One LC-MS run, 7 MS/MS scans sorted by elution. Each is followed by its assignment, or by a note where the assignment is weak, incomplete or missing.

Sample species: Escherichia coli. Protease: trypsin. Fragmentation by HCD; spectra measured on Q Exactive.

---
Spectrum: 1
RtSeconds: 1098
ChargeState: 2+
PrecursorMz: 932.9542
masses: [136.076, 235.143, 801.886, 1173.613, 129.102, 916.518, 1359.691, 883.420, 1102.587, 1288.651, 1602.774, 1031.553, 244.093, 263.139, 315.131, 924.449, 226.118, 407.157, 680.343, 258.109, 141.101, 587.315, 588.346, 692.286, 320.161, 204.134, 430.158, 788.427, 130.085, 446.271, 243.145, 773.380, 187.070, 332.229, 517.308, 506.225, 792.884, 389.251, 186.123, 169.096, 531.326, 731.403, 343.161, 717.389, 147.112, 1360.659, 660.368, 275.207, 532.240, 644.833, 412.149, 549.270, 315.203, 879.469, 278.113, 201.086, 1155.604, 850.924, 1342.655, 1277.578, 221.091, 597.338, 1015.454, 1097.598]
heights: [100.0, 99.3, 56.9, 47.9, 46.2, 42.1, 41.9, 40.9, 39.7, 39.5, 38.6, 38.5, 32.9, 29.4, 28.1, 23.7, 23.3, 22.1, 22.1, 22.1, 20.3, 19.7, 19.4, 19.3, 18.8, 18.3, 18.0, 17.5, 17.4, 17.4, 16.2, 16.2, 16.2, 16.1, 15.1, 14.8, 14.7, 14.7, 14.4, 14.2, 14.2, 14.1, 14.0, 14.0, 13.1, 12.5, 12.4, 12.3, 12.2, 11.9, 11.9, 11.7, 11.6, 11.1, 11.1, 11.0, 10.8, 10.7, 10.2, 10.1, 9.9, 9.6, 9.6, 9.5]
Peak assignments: 147.112 [y1 +K]; 332.229 [y2 +K(+57.02)]; 446.271 [y3 +N]; 517.308 [y4 +A]; 588.346 [y5 +A]; 717.389 [y6 +E]; 788.427 [y7 +A]; 916.518 [y8 +K]; 1031.553 [y9 +D]; 1102.587 [y10 +A]; 1173.613 [y11 +A]; 587.315 [y11++]; 1288.651 [y12 +D]; 644.833 [y12++]; 1359.691 [y13 +A]; 680.343 [y13++]; 773.380 [y15++ +GE]; 1602.774 [y16 +G]; 801.886 [y16++]; 883.420 [y17++ +Y]; 263.139 [b2 +VY]; 320.161 [b3 +G]; 506.225 [b5 +GE]; 692.286 [b7 +AD]; 1277.578 [b13]; 129.102 [y1-H2O]; 130.085 [y1-NH3]; 315.203 [y2-NH3]; 1155.604 [y11-H2O]; 1342.655 [y13-NH3]; 792.884 [y16-H2O++]; 235.143 [a2]; 924.449 [precursor-NH3++]; 187.070 [int(GE)]; 201.086 [int(EA)]; 221.091 [int(YG)]; 244.093 [int(GGE)]; 258.109 [int(GEA)]; 278.113 [int(YGG)]; 315.131 [int(GGEA)]; 343.161 [int(AEAA)]; 407.157 [int(YGGE)]; 136.076 [imm. Y]
Peptide matches:
#1 VYGGEADAADKAEAANK(+57.02)K: moderate

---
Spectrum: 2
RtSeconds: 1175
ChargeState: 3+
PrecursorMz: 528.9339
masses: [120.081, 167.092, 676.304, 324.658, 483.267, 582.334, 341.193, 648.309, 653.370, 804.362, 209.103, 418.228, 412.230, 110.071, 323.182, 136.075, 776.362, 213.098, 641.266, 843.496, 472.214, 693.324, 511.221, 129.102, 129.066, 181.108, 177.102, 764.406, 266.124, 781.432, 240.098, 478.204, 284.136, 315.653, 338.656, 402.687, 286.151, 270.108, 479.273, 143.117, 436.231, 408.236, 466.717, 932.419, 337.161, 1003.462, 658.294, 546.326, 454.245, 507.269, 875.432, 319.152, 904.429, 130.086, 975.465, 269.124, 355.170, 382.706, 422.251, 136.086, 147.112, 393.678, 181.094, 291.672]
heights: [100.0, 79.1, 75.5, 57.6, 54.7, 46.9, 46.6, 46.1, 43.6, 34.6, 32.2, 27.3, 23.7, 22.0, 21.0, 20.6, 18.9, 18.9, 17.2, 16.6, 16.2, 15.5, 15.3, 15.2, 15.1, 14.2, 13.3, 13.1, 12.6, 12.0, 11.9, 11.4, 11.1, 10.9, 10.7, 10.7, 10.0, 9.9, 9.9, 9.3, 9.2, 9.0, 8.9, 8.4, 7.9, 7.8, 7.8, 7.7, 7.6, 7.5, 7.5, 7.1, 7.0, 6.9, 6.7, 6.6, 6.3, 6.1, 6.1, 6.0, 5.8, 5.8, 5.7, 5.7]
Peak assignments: 147.112 [y1 +K]; 341.193 [y2 +H(+57.02)]; 412.230 [y3 +A]; 483.267 [y4 +A]; 582.334 [y5 +V]; 291.672 [y5++]; 653.370 [y6 +A]; 781.432 [y7 +Q]; 286.151 [b2 +ER]; 472.214 [b4 +GE]; 676.304 [b6 +GF]; 338.656 [b6++]; 804.362 [b7 +Q]; 402.687 [b7++]; 932.419 [b8 +Q]; 466.717 [b8++]; 1003.462 [b9 +A]; 129.102 [y1-H2O]; 130.086 [y1-NH3]; 323.182 [y2-H2O]; 764.406 [y7-NH3]; 382.706 [y7-NH3++]; 269.124 [b2-NH3]; 511.221 [b5-H2O]; 658.294 [b6-H2O]; 393.678 [b7-H2O++]; 648.309 [a6]; 904.429 [a8]; 975.465 [a9]; 266.124 [int(AH(+57.02))]; 337.161 [int(AAH(+57.02))]; 436.231 [int(VAAH(+57.02))]; 110.071 [imm. H]; 120.081 [imm. F]
Peptide matches:
#1 ERGEGFQQAVAAH(+57.02)K: strong
Modified residues: carbamidomethylation on H13
Monoisotopic mass: 1583.7805 Da
Share of listed intensity explained: 60%
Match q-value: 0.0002

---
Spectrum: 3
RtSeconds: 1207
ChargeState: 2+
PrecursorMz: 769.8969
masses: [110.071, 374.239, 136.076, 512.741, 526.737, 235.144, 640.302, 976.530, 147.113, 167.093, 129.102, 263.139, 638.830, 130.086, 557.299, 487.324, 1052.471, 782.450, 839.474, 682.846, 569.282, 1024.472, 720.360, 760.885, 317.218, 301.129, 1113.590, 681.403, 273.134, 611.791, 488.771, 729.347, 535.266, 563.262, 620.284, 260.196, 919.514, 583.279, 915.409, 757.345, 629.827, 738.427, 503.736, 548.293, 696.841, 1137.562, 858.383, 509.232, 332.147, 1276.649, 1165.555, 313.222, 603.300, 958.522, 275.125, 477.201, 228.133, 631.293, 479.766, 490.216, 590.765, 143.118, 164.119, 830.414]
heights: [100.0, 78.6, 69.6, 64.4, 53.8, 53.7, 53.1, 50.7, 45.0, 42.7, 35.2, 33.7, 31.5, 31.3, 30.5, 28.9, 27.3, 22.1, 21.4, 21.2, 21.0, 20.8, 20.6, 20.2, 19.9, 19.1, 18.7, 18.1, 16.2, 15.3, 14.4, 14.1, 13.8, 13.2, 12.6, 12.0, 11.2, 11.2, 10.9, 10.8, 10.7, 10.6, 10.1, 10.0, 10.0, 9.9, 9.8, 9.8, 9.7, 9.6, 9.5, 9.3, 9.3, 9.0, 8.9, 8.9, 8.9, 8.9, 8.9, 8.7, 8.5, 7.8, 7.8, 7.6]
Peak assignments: 147.113 [y1 +K]; 260.196 [y2 +I]; 317.218 [y3 +G]; 374.239 [y4 +G]; 487.324 [y5 +I]; 681.403 [y7 +GH]; 782.450 [y8 +T]; 976.530 [y9 +H(+57.02)]; 488.771 [y9++]; 1113.590 [y10 +H]; 557.299 [y10++]; 1276.649 [y11 +Y]; 638.830 [y11++]; 720.360 [y12++ +Y]; 263.139 [b2 +VY]; 563.262 [b4 +YH]; 757.345 [b5 +H(+57.02)]; 858.383 [b6 +T]; 915.409 [b7 +G]; 1052.471 [b8 +H]; 526.737 [b8++]; 1165.555 [b9 +I]; 583.279 [b9++]; 611.791 [b10++ +G]; 640.302 [b11++ +G]; 696.841 [b12++ +I]; 129.102 [y1-H2O]; 130.086 [y1-NH3]; 958.522 [y9-H2O]; 479.766 [y9-H2O++]; 548.293 [y10-H2O++]; 629.827 [y11-H2O++]; 631.293 [b11-H2O++]; 235.144 [a2]; 535.266 [a4]; 729.347 [a5]; 1024.472 [a8]; 1137.562 [a9]; 760.885 [precursor-H2O++]; 228.133 [int(IGG)]; 273.134 [int(YH-CO)]; 301.129 [int(YH)]; 332.147 [int(HH(+57.02))]; 490.216 [int(HH(+57.02)TG)]; 110.071 [imm. H]; 136.076 [imm. Y]
Peptide matches:
#1 VYYHH(+57.02)TGHIGGIK: moderate

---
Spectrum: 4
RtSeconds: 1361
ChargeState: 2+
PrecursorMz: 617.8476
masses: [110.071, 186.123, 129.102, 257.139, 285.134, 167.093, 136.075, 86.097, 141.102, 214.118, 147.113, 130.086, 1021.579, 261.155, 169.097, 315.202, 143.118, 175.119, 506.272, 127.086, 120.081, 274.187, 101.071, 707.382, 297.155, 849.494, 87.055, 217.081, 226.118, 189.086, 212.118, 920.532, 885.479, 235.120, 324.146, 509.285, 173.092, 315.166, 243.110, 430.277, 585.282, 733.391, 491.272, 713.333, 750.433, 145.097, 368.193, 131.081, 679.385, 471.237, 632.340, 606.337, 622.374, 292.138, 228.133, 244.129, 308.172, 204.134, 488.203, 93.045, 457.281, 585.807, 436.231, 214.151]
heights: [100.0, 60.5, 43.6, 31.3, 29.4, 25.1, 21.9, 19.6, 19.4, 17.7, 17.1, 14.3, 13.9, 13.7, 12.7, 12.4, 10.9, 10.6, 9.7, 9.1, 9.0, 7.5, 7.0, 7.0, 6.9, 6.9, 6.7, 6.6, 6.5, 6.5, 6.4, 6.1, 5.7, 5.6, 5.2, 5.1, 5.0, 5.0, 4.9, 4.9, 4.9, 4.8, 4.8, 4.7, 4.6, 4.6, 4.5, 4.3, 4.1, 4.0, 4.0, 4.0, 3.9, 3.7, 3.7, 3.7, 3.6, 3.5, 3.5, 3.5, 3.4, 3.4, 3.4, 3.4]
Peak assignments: 147.113 [y1 +K]; 315.202 [y3 +PA]; 509.285 [y4 +H(+57.02)]; 622.374 [y5 +L]; 750.433 [y6 +Q]; 849.494 [y7 +V]; 920.532 [y8 +A]; 1021.579 [y9 +T]; 214.118 [b2 +NV]; 315.166 [b3 +T]; 129.102 [y1-H2O]; 130.086 [y1-NH3]; 491.272 [y4-H2O]; 733.391 [y6-NH3]; 297.155 [b3-H2O]; 368.193 [b4-H2O]; 87.055 [a1]; 186.123 [a2]; 141.102 [int(PA-CO)]; 145.097 [int(TA-CO)]; 169.097 [int(PA)]; 173.092 [int(TA)]; 228.133 [int(VQ)]; 292.138 [int(H(+57.02)P)]; 308.172 [int(LH(+57.02))]; 436.231 [int(QLH(+57.02))]; 86.097 [imm. L/I]; 101.071 [imm. Q]; 110.071 [imm. H]
Peptide matches:
#1 NVTAVQLH(+57.02)PAK: moderate

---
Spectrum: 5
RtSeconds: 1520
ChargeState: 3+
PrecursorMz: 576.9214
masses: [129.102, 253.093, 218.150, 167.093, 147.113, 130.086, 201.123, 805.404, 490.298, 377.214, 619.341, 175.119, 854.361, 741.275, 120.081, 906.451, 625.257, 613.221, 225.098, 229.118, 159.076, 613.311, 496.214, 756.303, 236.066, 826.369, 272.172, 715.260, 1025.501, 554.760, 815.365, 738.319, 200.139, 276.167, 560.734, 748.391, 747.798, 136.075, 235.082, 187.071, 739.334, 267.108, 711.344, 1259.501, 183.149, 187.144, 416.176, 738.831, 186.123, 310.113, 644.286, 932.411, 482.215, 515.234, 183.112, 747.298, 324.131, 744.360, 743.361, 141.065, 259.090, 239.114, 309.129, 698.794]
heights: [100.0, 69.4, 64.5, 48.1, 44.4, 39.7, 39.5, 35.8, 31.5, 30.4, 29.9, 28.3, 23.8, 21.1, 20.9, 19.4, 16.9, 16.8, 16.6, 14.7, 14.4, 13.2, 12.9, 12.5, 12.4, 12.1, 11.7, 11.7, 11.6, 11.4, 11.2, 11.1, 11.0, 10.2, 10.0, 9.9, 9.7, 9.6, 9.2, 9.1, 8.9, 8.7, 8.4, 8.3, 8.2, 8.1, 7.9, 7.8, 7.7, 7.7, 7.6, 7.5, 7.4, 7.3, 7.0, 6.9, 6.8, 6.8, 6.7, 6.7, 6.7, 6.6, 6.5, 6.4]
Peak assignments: 147.113 [y1 +K]; 218.150 [y2 +A]; 167.093 [y3++ +D]; 738.831 [y12++]; 253.093 [b2 +DH]; 613.221 [b5 +TSD(+57.02)]; 741.275 [b6 +Q]; 854.361 [b7 +L]; 496.214 [b8++ +H]; 560.734 [b9++ +E]; 625.257 [b10++ +E]; 698.794 [b11++ +F]; 756.303 [b12++ +D]; 129.102 [y1-H2O]; 130.086 [y1-NH3]; 200.139 [y2-H2O]; 201.123 [y2-NH3]; 235.082 [b2-H2O]; 747.298 [b12-H2O++]; 747.798 [b12-NH3++]; 225.098 [a2]; 826.369 [a7]; 159.076 [int(DA-CO)]; 187.071 [int(DA)]; 239.114 [int(HT)]; 259.090 [int(EE)]; 267.108 [int(HE)]; 120.081 [imm. F]; 739.334 [y12++ isotope]
Peptide matches:
#1 DHTSD(+57.02)QLHEEFDAK: moderate

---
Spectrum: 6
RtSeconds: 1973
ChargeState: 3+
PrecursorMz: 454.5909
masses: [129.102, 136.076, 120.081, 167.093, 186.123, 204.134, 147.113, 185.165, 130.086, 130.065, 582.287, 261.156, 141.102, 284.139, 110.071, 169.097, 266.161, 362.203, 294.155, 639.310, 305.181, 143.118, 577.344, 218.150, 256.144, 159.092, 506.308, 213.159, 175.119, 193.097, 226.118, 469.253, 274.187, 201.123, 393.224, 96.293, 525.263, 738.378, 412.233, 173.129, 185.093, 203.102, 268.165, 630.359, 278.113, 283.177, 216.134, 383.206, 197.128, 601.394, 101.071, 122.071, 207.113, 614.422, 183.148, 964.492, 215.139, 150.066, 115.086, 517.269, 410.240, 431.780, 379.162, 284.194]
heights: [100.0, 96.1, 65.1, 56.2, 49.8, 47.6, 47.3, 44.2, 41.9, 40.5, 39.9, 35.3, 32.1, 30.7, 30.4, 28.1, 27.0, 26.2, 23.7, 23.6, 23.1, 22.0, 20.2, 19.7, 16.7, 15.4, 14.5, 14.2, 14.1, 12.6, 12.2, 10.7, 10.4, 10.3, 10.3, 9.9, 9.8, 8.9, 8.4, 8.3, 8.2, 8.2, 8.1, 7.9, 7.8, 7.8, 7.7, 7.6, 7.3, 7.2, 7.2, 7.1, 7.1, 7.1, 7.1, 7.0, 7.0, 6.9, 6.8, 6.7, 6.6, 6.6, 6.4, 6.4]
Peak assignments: 147.113 [y1 +K]; 204.134 [y2 +G]; 305.181 [y3 +T]; 525.263 [y5 +GY]; 582.287 [y6 +G]; 964.492 [y9 +PWV]; 213.159 [b2 +LV]; 129.102 [y1-H2O]; 130.086 [y1-NH3]; 186.123 [y2-H2O]; 185.165 [a2]; 278.113 [int(GGY)]; 379.162 [int(GGYT)]; 383.206 [int(PWV)]; 469.253 [int(K(+57.02)PW)]; 136.076 [imm. Y]; 159.092 [imm. W]
Peptide matches:
#1 LVK(+57.02)PWVGGYTGK: very weak
#2 (+57.02)-LVKPWVGGYTGK: very weak

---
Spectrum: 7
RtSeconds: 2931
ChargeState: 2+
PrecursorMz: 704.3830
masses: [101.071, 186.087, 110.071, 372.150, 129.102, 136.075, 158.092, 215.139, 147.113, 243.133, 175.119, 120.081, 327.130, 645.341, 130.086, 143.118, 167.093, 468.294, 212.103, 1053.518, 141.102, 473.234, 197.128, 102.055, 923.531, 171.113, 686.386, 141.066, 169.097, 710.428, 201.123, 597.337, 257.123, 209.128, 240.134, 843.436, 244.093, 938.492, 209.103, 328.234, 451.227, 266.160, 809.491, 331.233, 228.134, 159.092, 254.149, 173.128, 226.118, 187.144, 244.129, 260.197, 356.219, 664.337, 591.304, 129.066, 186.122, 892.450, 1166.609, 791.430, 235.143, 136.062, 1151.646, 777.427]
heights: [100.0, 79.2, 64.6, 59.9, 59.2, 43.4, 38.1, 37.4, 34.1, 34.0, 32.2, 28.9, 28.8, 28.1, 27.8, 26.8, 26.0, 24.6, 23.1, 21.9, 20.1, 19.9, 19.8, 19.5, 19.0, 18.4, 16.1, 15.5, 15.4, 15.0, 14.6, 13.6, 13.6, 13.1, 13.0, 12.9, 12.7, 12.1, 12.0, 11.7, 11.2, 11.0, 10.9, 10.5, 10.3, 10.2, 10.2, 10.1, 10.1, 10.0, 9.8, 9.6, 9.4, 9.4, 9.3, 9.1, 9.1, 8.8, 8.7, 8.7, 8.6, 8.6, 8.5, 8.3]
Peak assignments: 147.113 [y1 +K]; 260.197 [y2 +L]; 331.233 [y3 +A]; 468.294 [y4 +H]; 597.337 [y5 +E]; 710.428 [y6 +L]; 809.491 [y7 +V]; 923.531 [y8 +N]; 1151.646 [y10 +DI]; 129.066 [b1 +(+57.02)-A]; 186.087 [b2 +G]; 257.123 [b3 +A]; 372.150 [b4 +D]; 129.102 [y1-H2O]; 130.086 [y1-NH3]; 101.071 [a1]; 158.092 [a2]; 244.093 [int(GAD)]; 451.227 [int(LEHA)]; 102.055 [imm. E]; 110.071 [imm. H]
Peptide matches:
#1 (+57.02)-AGADINVLEHALK: strong
Modified residues: carbamidomethylation on the N-terminus
Monoisotopic mass: 1406.7518 Da
Share of listed intensity explained: 47%
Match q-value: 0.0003